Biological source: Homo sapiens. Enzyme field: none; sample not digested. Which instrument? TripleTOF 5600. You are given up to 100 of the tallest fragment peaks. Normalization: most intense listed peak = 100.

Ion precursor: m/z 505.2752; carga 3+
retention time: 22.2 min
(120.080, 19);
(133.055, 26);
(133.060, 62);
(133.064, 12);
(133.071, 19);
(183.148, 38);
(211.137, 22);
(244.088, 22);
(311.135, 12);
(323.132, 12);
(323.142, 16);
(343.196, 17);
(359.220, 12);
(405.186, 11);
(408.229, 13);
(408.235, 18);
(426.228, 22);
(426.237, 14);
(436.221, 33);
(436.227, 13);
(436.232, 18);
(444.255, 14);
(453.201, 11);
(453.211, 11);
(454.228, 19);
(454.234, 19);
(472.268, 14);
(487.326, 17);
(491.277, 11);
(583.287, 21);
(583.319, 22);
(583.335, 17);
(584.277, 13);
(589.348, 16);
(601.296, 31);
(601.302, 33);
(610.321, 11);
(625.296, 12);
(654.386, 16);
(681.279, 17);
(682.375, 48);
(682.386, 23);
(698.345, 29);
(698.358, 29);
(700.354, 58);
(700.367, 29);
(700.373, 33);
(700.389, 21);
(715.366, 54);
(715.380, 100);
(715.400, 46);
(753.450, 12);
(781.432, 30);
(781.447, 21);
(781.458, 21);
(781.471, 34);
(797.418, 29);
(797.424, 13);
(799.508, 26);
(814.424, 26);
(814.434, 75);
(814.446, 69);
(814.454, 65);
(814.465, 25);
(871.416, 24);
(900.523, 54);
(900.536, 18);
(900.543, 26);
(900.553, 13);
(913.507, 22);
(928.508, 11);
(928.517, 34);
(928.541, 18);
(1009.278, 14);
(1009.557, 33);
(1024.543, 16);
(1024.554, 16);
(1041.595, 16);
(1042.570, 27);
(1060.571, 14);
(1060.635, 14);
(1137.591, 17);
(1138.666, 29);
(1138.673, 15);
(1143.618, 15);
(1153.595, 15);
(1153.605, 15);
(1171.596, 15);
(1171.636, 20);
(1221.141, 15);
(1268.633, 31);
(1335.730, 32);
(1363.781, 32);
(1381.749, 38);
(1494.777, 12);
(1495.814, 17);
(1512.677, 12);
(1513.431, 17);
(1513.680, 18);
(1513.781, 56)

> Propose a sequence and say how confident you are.
ENPIFVVSREPLN
P(correct): 0.99

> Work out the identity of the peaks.
715.380 y6 | 814.446 y7 | 133.060 y1 | 1513.781 precursor | 1381.749 b12 | 436.221 b4-H2O | 601.296 b5 | 1268.633 b11 | 781.432 b7-H2O | 797.418 y7-NH3 | 698.345 y6-NH3 | 700.367 b6 | 1042.570 b9 | 244.088 b2 | 913.507 y8 | 583.287 b5-H2O | 120.080 Imm-F | 454.228 b4 | 343.196 y3 | 1024.554 b9-H2O | 1171.596 b10 | 1153.605 b10-H2O | 1143.618 a10 | 426.237 a4 | 1060.571 y9 | 584.277 b5-NH3 | 323.132 b3-H2O | 610.321 y5-H2O

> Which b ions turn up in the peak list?
b2, b4, b5, b6, b9, b10, b11 and b12.

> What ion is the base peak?
m/z 715.380 is labelled y6, which refers to the last 6 residues (SREPLN), charge 1+.

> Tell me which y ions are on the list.
y1, y3, y6, y7, y8 and y9.